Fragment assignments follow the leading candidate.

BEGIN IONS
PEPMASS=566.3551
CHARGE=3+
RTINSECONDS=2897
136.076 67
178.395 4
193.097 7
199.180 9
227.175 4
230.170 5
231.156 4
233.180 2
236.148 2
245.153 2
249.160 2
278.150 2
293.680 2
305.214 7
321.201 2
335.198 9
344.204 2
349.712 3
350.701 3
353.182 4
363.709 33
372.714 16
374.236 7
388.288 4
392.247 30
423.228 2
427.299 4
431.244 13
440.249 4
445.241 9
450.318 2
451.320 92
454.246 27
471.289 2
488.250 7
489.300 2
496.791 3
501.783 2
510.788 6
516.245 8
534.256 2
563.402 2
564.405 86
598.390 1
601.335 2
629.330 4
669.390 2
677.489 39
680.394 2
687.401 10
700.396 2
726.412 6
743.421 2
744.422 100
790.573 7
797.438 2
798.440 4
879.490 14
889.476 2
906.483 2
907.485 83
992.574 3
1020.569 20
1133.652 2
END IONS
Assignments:
- 451.320: y1
- 564.405: y2
- 677.489: y3
- 790.573: y4
- 392.247: b1
- 489.300: b2
- 687.401: b4
- 744.422: b5
- 907.485: b6
- 1020.569: b7
- 1133.652: b8
- 471.289: b2-H2O
- 669.390: b4-H2O
- 726.412: b5-H2O
- 889.476: b6-H2O
- 879.490: a6
- 992.574: a7
- 199.180: int LL-CO
- 227.175: int LL
- 353.182: int PPTG
- 516.245: int PPTGY
- 629.330: int PPTGYL
- 136.076: imm Y
- 305.214: cleaved tag
First choice: (tmtpro)-SPPTGYLLLK(tmtpro)
Conf.: 99%
Modified residues: a TMTpro tag on the N-terminus and a TMTpro tag on K10
Monoisotopic mass: 1696.0420 Da
Mass error: +0.8 ppm
Backbone bonds with an ion: 8 of 9
Neutral mass: 1696.043 Da
Order not fixed by the main ion series: P3-T4

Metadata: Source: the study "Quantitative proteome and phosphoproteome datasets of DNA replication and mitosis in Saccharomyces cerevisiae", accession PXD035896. Sample from Saccharomyces cerevisiae. The study profiles proteome and phosphoproteome changes during S-phase progression and mitotic arrest in budding yeast. Triplicate cultures were synchronized in G1 with alpha factor and released into fresh medium (harvested at 30 and 40 min, early and late S-phase) or into nocodazole (harvested at 90 min, mitotic arrest). Samples were multiplexed with TMT isobaric tags. Conditions of this sample: strain: W303; material: cells; genotype: wild type; medium: YEPD (yeast extract, peptone, glucose); method: TMT isobaric labelling. Proteolysis: trypsin. Method used for fragmentation: HCD.